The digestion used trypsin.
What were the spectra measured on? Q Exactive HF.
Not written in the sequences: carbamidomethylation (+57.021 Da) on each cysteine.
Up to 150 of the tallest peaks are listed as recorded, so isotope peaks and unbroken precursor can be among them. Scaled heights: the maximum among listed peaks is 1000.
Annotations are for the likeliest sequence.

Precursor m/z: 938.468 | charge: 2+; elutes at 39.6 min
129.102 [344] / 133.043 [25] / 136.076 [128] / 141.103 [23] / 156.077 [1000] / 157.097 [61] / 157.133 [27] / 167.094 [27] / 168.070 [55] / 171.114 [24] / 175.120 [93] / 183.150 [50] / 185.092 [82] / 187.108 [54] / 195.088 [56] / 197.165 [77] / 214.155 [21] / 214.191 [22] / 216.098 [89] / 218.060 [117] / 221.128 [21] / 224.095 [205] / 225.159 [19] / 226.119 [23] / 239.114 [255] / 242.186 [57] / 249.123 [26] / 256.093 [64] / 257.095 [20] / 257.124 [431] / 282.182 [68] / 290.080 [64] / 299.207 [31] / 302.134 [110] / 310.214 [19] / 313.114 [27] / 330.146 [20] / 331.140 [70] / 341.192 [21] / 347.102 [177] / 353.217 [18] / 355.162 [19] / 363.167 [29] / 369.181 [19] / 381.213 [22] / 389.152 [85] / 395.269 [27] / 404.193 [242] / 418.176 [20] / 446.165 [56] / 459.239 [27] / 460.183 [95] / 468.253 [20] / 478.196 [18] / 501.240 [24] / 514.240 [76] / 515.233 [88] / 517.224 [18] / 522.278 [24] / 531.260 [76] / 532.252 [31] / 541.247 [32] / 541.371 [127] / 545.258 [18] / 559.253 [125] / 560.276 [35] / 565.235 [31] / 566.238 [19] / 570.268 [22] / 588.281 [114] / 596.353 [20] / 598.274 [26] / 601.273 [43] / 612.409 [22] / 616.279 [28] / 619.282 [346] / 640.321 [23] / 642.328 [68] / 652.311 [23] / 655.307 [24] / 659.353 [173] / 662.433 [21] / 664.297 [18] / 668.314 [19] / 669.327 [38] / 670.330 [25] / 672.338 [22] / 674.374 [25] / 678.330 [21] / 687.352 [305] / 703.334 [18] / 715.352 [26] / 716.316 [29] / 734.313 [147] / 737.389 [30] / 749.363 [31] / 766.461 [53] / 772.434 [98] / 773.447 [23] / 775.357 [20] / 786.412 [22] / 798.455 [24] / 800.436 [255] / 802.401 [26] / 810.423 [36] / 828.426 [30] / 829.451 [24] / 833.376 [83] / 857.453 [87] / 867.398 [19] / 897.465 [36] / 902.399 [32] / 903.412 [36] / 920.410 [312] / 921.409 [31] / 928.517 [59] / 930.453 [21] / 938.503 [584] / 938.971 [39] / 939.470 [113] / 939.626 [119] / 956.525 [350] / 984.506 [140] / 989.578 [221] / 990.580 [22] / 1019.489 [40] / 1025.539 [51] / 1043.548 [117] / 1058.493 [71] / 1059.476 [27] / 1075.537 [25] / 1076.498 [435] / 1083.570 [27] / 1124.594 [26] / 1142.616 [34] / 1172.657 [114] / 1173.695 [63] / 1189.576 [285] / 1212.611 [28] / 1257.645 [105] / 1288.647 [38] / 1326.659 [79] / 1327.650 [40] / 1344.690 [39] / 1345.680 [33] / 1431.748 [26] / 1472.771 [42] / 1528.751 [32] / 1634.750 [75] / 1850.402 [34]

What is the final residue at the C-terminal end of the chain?
Histidine, H.

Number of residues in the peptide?
17 residues long.

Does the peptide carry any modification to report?
The answer is no.

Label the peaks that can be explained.
y1 +H = 156.08 | y2 +T = 257.12 | y3 +F = 404.19 | y4 +Q = 532.25 | y5 +S = 619.28 | y6 +D = 734.31 | y7 +V = 833.38 | y8 +S = 920.41 | y9 +V = 1019.49 | y10 +G = 1076.50 | y11 +L = 1189.58 | y12 +V = 1288.65 | y15 +GCE = 1634.75 | b2 +KL = 242.19 | b3 +G = 299.21 | b4 +C = 459.24 | b5 +E = 588.28 | b6 +V = 687.35 | b7 +L = 800.44 | b8 +G = 857.45 | b9 +V = 956.53 | b10 +S = 1043.55 | b10²⁺ = 522.28 | b11 +V = 1142.62 | b12 +D = 1257.65 | b13 +S = 1344.69 | b15²⁺ +QF = 810.42 | y2-H2O = 239.11 | y4-H2O = 514.24 | y4-NH3 = 515.23 | y5-H2O = 601.27 | y8-H2O = 902.40 | y9-H2O²⁺ = 501.24 | y10-H2O = 1058.49 | y10-NH3 = 1059.48 | b2-NH3 = 225.16 | b3-NH3 = 282.18 | b5-H2O = 570.27 | b6-H2O = 669.33 | b10-H2O = 1025.54 | b11-H2O = 1124.59 | b13-H2O = 1326.66 | a2 = 214.19 | a6 = 659.35 | a7 = 772.43 | int GV-CO = 129.10 | int GV = 157.10 | int LG = 171.11 | int VS = 187.11 | int SQ = 216.10 | int GC = 218.06 | int FT-CO = 221.13 | int FT = 249.12 | int CE = 290.08 | int SVD = 302.13 | int GCE = 347.10 | int SQF = 363.17 | int CEV = 389.15 | int LGCE = 460.18 | int DSQF = 478.20 | C(cam) immonium = 133.04 | b6-H2O 13C = 670.33 | y8 13C = 921.41

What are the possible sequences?
- KLGCEVLGVSVDSQFTH | 99%

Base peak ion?
m/z 156.077 is assigned as y1, that is, the last residue (H), charge 1+.